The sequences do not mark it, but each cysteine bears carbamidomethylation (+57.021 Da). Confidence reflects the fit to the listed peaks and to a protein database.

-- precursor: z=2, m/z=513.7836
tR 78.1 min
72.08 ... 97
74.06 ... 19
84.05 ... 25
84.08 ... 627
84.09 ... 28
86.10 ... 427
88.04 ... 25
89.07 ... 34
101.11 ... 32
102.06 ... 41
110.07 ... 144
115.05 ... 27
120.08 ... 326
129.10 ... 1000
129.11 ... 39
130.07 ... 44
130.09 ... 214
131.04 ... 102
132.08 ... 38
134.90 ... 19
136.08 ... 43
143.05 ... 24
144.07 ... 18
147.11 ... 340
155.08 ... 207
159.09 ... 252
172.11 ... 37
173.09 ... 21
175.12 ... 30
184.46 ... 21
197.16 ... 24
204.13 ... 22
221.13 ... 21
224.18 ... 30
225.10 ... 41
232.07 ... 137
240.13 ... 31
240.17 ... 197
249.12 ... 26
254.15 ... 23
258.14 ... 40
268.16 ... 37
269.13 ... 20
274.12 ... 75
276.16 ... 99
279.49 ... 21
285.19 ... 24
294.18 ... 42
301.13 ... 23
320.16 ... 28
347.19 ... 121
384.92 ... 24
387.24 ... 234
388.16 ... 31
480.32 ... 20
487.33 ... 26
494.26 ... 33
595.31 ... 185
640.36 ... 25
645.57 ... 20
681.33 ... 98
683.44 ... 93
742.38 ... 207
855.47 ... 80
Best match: [Carbamyl]-KIFTFAEK
ID confidence: firm, 99%
Modified residues: carbamylation on the N-terminus | Monoisotopic mass: 1025.5546 Da | Bond coverage: 7 of 7 | Residues whose order the peaks leave open: none
Matched peaks: y1+ at 147.11; y2+ at 276.16; y3+ at 347.19; y4+ at 494.26; y5+ at 595.31; y6+ at 742.38; y7+ at 855.47; b1+ at 172.11; b2+ at 285.19; y1-H2O+ at 129.10; y1-NH3+ at 130.09; y2-H2O+ at 258.14; b2-NH3+ at 268.16; int. TFA at 320.16; imm(T) at 74.06; imm(E-H2O) at 84.05; imm(K-NH3) at 84.08; imm(L/I) at 86.10; imm(K) at 101.11; imm(E) at 102.06; imm(F) at 120.08

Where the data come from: The sample was prepared from Homo sapiens. Sample conditions: material: cultured cells; fraction: HILIC fraction 10. enzyme=trypsin. MS2 fragmentation method: HCD.